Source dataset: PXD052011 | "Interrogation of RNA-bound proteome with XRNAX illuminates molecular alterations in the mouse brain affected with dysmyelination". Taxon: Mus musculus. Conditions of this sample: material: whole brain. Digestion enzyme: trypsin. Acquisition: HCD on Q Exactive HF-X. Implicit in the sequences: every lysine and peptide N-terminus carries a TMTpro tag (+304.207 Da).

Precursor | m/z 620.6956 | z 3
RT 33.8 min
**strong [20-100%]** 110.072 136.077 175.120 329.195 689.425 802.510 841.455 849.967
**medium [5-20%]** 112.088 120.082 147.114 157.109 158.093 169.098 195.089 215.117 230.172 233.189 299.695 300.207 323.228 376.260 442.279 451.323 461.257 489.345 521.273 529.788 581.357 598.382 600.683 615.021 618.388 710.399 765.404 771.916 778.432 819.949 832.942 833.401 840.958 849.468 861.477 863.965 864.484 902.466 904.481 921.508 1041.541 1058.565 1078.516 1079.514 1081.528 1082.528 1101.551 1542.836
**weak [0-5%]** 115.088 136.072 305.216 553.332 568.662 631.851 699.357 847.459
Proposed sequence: AIEALHGHELRPGR [99%]
PTMs: only the fixed ones; Molecular formula: C75[13C]7H135N25[15N]2O22; Error: +10.7 ppm; Explained intensity: 48%; Bond coverage: 9 of 13; Neutral mass: 1859.065 Da
Ion assignments: 175.12: y1; 329.20: y3; 598.38: y5; 299.70: y5^2; 864.48: y7; 921.51: y8; 461.26: y8^2; 1058.57: y9; 529.79: y9^2; 489.35: b2; 618.39: b3; 689.43: b4; 802.51: b5; 631.85: b9^2; 157.11: y1-18; 158.09: y1-17; 215.12: y2-17; 581.36: y5-17; 710.40: y6-17; 847.46: y7-17; 904.48: y8-17; 1041.54: y9-17; 521.27: y9-17^2; 615.02: precursor-17^3; 195.09: internal HG; 110.07: imm. H; 112.09: imm. R-17; 305.22: tag ion